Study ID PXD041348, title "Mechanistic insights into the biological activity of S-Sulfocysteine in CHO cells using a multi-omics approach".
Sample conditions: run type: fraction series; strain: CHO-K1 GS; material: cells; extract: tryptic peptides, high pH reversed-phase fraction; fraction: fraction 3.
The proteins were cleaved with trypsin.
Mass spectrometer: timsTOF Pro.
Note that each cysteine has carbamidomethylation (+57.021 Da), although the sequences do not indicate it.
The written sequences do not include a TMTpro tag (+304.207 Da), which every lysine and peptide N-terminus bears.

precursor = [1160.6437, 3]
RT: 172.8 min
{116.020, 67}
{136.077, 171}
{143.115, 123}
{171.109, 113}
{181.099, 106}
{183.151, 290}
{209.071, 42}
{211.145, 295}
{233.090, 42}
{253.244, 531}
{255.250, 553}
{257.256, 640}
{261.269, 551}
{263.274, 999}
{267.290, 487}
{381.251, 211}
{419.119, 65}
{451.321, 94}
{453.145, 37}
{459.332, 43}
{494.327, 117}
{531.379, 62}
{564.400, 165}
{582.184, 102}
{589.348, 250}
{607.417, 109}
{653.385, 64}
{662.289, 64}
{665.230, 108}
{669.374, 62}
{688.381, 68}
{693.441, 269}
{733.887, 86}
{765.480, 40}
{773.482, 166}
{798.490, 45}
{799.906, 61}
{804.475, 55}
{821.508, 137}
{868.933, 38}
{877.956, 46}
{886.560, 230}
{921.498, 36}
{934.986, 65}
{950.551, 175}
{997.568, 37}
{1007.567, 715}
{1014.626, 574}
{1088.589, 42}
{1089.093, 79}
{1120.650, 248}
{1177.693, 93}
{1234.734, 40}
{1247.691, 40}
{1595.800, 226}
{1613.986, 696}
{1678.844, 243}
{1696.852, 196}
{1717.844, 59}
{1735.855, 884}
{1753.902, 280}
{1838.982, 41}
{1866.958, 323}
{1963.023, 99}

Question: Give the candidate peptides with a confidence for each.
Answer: LLNQLQYCEETGIPLVAIIGEQELK
Confidence in the match: secure, 99%
Not ruled out: none

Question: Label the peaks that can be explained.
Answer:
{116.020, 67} unassigned
{136.077, 171} imm. Y
{143.115, 123} unassigned
{171.109, 113} unassigned
{181.099, 106} unassigned
{183.151, 290} int(IP-CO)
{209.071, 42} unassigned
{211.145, 295} int(IP)
{233.090, 42} unassigned
{253.244, 531} unassigned
{255.250, 553} unassigned
{257.256, 640} unassigned
{261.269, 551} unassigned
{263.274, 999} unassigned
{267.290, 487} unassigned
{381.251, 211} int(GIPL)
{419.119, 65} unassigned
{451.321, 94} y1
{453.145, 37} int(YCE)
{459.332, 43} unassigned
{494.327, 117} unassigned
{531.379, 62} b2
{564.400, 165} y2
{582.184, 102} int(YCEE)
{589.348, 250} unassigned
{607.417, 109} int(PLVAII)
{653.385, 64} unassigned
{662.289, 64} unassigned
{665.230, 108} unassigned
{669.374, 62} unassigned
{688.381, 68} unassigned
{693.441, 269} y3
{733.887, 86} unassigned
{765.480, 40} unassigned
{773.482, 166} b4
{798.490, 45} y12-H2O 2+
{799.906, 61} unassigned
{804.475, 55} y4-NH3
{821.508, 137} y4
{868.933, 38} unassigned
{877.956, 46} unassigned
{886.560, 230} b5
{921.498, 36} unassigned
{934.986, 65} unassigned
{950.551, 175} y5
{997.568, 37} unassigned
{1007.567, 715} y6
{1014.626, 574} b6
{1088.589, 42} unassigned
{1089.093, 79} unassigned
{1120.650, 248} y7
{1177.693, 93} b7
{1234.734, 40} unassigned
{1247.691, 40} unassigned
{1595.800, 226} b10
{1613.986, 696} y12
{1678.844, 243} b11-H2O
{1696.852, 196} b11
{1717.844, 59} unassigned
{1735.855, 884} b12-H2O
{1753.902, 280} b12
{1838.982, 41} unassigned
{1866.958, 323} b13
{1963.023, 99} unassigned

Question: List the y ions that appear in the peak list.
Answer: y1, y2, y3, y4, y5, y6, y7 and y12.